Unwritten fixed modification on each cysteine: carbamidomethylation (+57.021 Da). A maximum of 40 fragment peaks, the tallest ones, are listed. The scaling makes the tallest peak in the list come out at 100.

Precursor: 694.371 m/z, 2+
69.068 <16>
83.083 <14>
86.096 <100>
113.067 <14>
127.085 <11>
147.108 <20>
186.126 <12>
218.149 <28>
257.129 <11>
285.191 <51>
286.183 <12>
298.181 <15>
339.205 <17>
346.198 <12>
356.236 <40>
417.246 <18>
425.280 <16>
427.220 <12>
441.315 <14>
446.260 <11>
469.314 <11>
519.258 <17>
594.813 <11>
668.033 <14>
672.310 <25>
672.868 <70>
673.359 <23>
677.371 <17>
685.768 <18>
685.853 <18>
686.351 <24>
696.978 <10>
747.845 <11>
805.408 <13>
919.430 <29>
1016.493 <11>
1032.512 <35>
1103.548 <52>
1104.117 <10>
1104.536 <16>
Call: LK(+43.01)AINDICAQAK (very low)
Labelled peaks: {"218.15": "y2", "417.25": "y4", "919.43": "y8", "1032.51": "y9", "1103.55": "y10", "285.19": "b2", "469.31": "b4", "339.21": "b3-NH3", "441.32": "a4", "685.85": "parent-NH3++", "86.10": "immonium L/I", "686.35": "parent-NH3++ isotope"}

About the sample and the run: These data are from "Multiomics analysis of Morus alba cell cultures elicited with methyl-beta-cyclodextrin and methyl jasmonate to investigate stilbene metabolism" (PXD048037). In terms of species, the sample is from Morus alba. Experimental condition: material: suspension culture cells; extract: total protein, phenol extraction, tryptic digest. Proteins were subjected to digestion with trypsin. Run on 6550 iFunnel Q-TOF LC/MS, fragmented with CID.